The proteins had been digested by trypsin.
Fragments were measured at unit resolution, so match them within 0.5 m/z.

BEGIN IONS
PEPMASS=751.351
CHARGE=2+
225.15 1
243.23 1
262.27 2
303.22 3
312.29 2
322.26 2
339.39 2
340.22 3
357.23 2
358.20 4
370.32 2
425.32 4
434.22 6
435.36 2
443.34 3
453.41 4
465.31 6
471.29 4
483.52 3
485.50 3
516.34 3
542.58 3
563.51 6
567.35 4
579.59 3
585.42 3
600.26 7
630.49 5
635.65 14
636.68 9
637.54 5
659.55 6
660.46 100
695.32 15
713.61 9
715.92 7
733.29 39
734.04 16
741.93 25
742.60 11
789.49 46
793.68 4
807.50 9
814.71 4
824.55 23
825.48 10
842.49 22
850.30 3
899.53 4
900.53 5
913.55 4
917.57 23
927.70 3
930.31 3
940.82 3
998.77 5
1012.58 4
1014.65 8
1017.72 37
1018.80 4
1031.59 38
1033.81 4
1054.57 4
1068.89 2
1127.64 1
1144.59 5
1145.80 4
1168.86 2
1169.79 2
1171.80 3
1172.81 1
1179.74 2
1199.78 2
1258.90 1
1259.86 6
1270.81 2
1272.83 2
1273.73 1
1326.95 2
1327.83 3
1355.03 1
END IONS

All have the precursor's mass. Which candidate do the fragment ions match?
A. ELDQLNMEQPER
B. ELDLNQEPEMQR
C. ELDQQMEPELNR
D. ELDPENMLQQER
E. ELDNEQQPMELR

Choose B, ELDLNQEPEMQR.

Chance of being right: 99%
Peak labels: y5 at 660.46; y6 at 789.49; y8 at 1031.59; parent-H2O²⁺ at 741.93; b7-H2O at 824.55; y7 at 917.57; b7 at 842.49; b6-H2O at 695.32; b6 at 713.61; y8-NH3 at 1014.65; y3 at 434.22; y4 at 563.51; y7-NH3 at 900.53; y10²⁺ at 630.49; y9 at 1144.59; b5-H2O at 567.35; b4 at 471.29; b3 at 358.20; b4-H2O at 453.41; y7-H2O at 899.53; b5 at 585.42; y8²⁺ at 516.34; a4 at 443.34; y2 at 303.22; b11 at 1327.83; b3-H2O at 340.22; y3 isotope at 435.36; b10 at 1199.78; b2 at 243.23